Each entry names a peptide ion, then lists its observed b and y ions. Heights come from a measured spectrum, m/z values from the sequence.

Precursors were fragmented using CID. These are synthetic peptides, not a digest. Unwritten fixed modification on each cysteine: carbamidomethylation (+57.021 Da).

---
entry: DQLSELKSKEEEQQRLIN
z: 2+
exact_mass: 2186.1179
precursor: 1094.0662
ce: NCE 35
mass_to_charge: [1028.039, 1029.532, 1029.557, 1036.553, 1373.702, 971.497, 1158.575, 1158.600, 1287.643, 915.981, 901.463, 900.490, 686.336, 1286.670, 914.955, 1501.797, 771.447, 972.523, 1416.685, 807.944, 1614.881, 687.355, 772.876, 573.251, 357.177, 643.389, 1544.744, 814.430, 751.402, 872.465, 1672.802, 515.282, 515.330, 444.209, 1830.956, 644.325, 1743.924, 1944.040, 359.229, 1828.904, 708.846, 1941.988]
rel_int: [100, 33, 33, 19, 14, 12, 9, 9, 6, 6, 6, 5, 5, 4, 4, 4, 4, 4, 4, 4, 2, 2, 2, 2, 1, 1, 1, 1, 1, 1, 1, 1, 1, 1, 1, 1, 1, 1, 1, 1, 1, 1]
annotation: ["b17^2+", "y8", "b9", "y17^2+", "y11", "b16^2+", "y9", "b10", "b11", "y15^2+", "b8", "y7", "b6", "y10", "b15^2+", "y12", "y6", "y16^2+", "b12", "y13^2+", "y13", "y11^2+", "b13^2+", "b5", "b3", "y5", "b13", "b7", "y12^2+", "y14^2+", "b14", "b9^2+", "y4", "b4", "y15", "b11^2+", "y14", "y16", "y3", "b15", "b12^2+", "b16"]

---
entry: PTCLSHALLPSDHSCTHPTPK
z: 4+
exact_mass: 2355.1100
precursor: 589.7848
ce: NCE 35
mass_to_charge: [682.307, 497.263, 384.179, 753.693, 720.010, 795.391, 348.660, 738.849, 830.909, 440.721, 532.751, 704.991, 455.207, 559.254, 559.589, 554.275, 715.348, 638.958, 579.325, 244.166, 880.435, 442.266, 492.902, 993.519, 506.245, 464.221, 340.690, 477.235, 359.138, 646.819, 696.313, 927.435, 633.780, 472.222, 199.108, 767.350, 840.403, 680.373, 666.667, 671.309, 957.933, 999.497, 227.462, 345.213, 422.856, 889.403, 290.166, 899.439, 280.806, 173.110, 1292.630, 1064.494, 1079.512, 1006.459, 1056.983, 1363.606, 1179.521, 1090.571]
rel_int: [100, 60, 52, 48, 38, 33, 33, 33, 31, 30, 29, 28, 21, 20, 20, 17, 16, 15, 14, 14, 13, 13, 11, 11, 11, 9, 8, 8, 8, 8, 7, 7, 6, 6, 6, 5, 5, 5, 4, 4, 4, 4, 3, 3, 3, 2, 2, 1, 1, 1, 1, 1, 1, 1, 1, 1, 1, 1]
annotation: ["y12^2+", "b9^2+", "b7^2+", "y20^3+", "y19^3+", "y14^2+", "b6^2+", "y13^2+", "y15^2+", "b8^2+", "y9^2+", "b19^3+", "y12^3+", "b5", "b15^3+", "y15^3+", "b13^2+", "b17^3+", "y5", "y2", "b8", "y4", "y13^3+", "b9", "b14^3+", "y8^2+", "y6^2+", "b13^3+", "b3", "b12^2+", "b6", "y8", "y11^2+", "b4", "b2", "b7", "y7", "y6", "y18^3+", "b18^3+", "b17^2+", "y18^2+", "y6^3+", "y3", "y11^3+", "b16^2+", "y5^2+", "y16^2+", "y7^3+", "y3^2+", "b12", "y9", "y19^2+", "b18^2+", "b19^2+", "y12", "y10", "b10"]

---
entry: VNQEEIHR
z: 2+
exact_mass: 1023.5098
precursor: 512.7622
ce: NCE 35
mass_to_charge: [463.228, 683.347, 554.305, 811.406, 425.262, 312.178, 406.206, 850.405, 175.119, 342.177, 214.119, 713.346, 600.262, 925.449, 277.656]
rel_int: [100, 65, 52, 48, 37, 34, 30, 26, 19, 17, 15, 12, 6, 4, 3]
annotation: ["y7^2+", "y5", "y4", "y6", "y3", "y2", "y6^2+", "b7", "y1", "b3", "b2", "b6", "b5", "y7", "y4^2+"]

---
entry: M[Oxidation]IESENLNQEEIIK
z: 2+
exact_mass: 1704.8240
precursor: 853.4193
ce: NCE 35
mass_to_charge: [873.468, 1316.669, 1100.595, 1446.642, 833.371, 1445.712, 986.552, 631.366, 1559.726, 390.169, 1229.637, 759.425, 502.324, 1333.558, 720.287, 1204.515, 373.281, 606.244, 1075.472, 947.414, 261.127, 477.201, 260.197, 658.838, 779.902, 615.322, 1558.796, 437.237]
rel_int: [100, 70, 70, 48, 44, 38, 33, 27, 27, 26, 24, 22, 22, 17, 17, 14, 14, 12, 12, 10, 7, 7, 7, 3, 2, 2, 1, 1]
annotation: ["y7", "y11", "y9", "b12", "b7", "y12", "y8", "y5", "b13", "b3", "y10", "y6", "y4", "b11", "b6", "b10", "y3", "b5", "b9", "b8", "b2", "b4", "y2", "y11^2+", "y13^2+", "y10^2+", "y13", "y7^2+"]

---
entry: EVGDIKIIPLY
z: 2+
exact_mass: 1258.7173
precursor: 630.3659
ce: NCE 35
mass_to_charge: [392.218, 868.514, 1078.651, 539.829, 1031.614, 746.481, 483.287, 859.565, 295.165, 505.302, 182.081, 514.251, 229.118, 565.845, 755.430, 965.567, 401.167, 618.386, 974.592, 642.346, 487.800, 516.310, 286.140, 378.219]
rel_int: [100, 66, 15, 14, 11, 7, 6, 4, 4, 4, 3, 3, 2, 2, 2, 2, 1, 1, 1, 1, 1, 1, 1, 1]
annotation: ["y3", "b8", "b10", "b10^2+", "y9", "y6", "b9^2+", "y7", "y2", "y4", "y1", "b5", "b2", "y10^2+", "b7", "b9", "b4", "y5", "y8", "b6", "y8^2+", "y9^2+", "b3", "b7^2+"]

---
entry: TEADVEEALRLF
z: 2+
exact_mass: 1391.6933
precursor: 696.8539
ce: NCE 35
mass_to_charge: [557.772, 1114.537, 435.271, 614.314, 877.478, 548.355, 279.170, 958.436, 748.435, 619.393, 1162.610, 516.230, 231.098, 845.352, 976.546, 417.162, 645.273, 1091.573, 1227.622, 774.315, 302.135, 646.330, 581.809, 546.290, 439.243]
rel_int: [100, 41, 36, 30, 23, 18, 17, 13, 10, 10, 9, 6, 5, 5, 5, 5, 4, 4, 4, 3, 2, 1, 1, 1, 1]
annotation: ["b10^2+", "b10", "y3", "b11^2+", "y7", "y4", "y2", "b9", "y6", "y5", "y10", "b5", "b2", "b8", "y8", "b4", "b6", "y9", "b11", "b7", "b3", "y11^2+", "y10^2+", "y9^2+", "y7^2+"]

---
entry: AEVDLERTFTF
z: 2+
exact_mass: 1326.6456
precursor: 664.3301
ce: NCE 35
mass_to_charge: [581.791, 1061.526, 267.134, 564.290, 914.458, 800.394, 813.410, 1028.505, 671.351, 1162.574, 1127.573, 528.266, 913.478, 531.267, 415.182, 414.202, 201.087, 515.250, 300.155, 457.243, 457.733, 514.756, 657.309, 336.179, 407.209, 1256.616]
rel_int: [100, 74, 35, 26, 26, 25, 22, 19, 19, 17, 13, 12, 10, 9, 6, 6, 6, 6, 5, 2, 2, 1, 1, 1, 1, 1]
annotation: ["b10^2+", "b9", "y2", "y9^2+", "b8", "y6", "b7", "y8", "y5", "b10", "y9", "b5", "y7", "b9^2+", "b4", "y3", "b2", "y4", "b3", "y7^2+", "b8^2+", "y8^2+", "b6", "y5^2+", "b7^2+", "y10"]

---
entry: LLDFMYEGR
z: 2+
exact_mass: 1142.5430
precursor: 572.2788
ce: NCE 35
mass_to_charge: [917.382, 524.246, 802.355, 655.287, 620.311, 227.175, 342.202, 489.271, 361.183, 783.375, 912.417, 232.140, 1030.466, 459.195, 515.737, 969.439, 262.627, 175.119, 328.147, 401.681]
rel_int: [100, 39, 28, 27, 20, 18, 16, 10, 9, 6, 6, 6, 4, 2, 2, 1, 1, 1, 1, 1]
annotation: ["y7", "y4", "y6", "y5", "b5", "b2", "b3", "b4", "y3", "b6", "b7", "y2", "y8", "y7^2+", "y8^2+", "b8", "y4^2+", "y1", "y5^2+", "y6^2+"]